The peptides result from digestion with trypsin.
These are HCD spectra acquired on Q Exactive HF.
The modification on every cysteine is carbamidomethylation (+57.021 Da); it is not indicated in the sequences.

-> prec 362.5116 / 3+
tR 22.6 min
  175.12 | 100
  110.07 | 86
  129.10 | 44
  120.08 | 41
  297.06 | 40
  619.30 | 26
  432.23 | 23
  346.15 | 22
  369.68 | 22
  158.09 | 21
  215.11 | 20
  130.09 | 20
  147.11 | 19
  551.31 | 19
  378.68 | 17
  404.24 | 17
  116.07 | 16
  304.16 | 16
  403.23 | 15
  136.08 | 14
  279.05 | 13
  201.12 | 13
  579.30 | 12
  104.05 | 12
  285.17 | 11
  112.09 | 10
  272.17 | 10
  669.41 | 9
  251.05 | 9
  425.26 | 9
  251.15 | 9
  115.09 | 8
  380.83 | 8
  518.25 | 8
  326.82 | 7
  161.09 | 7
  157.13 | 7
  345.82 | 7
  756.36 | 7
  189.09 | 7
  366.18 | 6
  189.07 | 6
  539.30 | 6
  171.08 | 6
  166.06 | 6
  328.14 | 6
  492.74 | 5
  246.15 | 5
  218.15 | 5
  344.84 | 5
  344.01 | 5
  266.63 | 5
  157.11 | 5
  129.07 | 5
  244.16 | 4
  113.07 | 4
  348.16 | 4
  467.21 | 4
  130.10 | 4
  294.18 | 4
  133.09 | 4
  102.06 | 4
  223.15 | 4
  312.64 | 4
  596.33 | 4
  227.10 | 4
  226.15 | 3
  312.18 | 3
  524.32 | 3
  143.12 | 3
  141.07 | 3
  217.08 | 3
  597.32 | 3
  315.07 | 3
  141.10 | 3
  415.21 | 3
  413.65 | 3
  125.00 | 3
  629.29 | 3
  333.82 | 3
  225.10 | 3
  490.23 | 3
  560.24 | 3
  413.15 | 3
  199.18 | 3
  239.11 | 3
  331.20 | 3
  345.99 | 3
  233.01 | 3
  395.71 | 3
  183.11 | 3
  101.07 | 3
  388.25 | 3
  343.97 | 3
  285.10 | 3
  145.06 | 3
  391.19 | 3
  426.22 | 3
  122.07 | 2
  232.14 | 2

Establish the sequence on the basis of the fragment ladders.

Neutral mass 1084.513 Da (precursor m/z 362.5116, 3+).

y series, C-terminal residue first, counted from water plus a proton (19.018):
y1 175.12: +156.10 = R
y2 304.16: +129.04 = E
y3 403.23: +99.07 = V
y4 518.25: +115.02 = D
y5 619.30: +101.05 = T
y6 756.36: +137.06 = H
Final y -> MH+: 329.16 = an unresolved gap

Putting the steps together: <329.16>HTDVER. This is not a full sequence.

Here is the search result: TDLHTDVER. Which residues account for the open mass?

TDL weighs 329.159, for the gap of 329.16.
Calculated mass 1084.515 Da; observed 1084.513 Da.

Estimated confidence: 0.99
Fragment assignments:
102.06 → imm. E
110.07 → imm. H
112.09 → imm. R-NH3
157.11 → y1-H2O
158.09 → y1-NH3
175.12 → y1
189.09 → a2
217.08 → b2
304.16 → y2
366.18 → int DLH
369.68 → y6-H2O 2+
378.68 → y6 2+
403.23 → y3
492.74 → y8 2+
518.25 → y4
619.30 → y5
756.36 → y6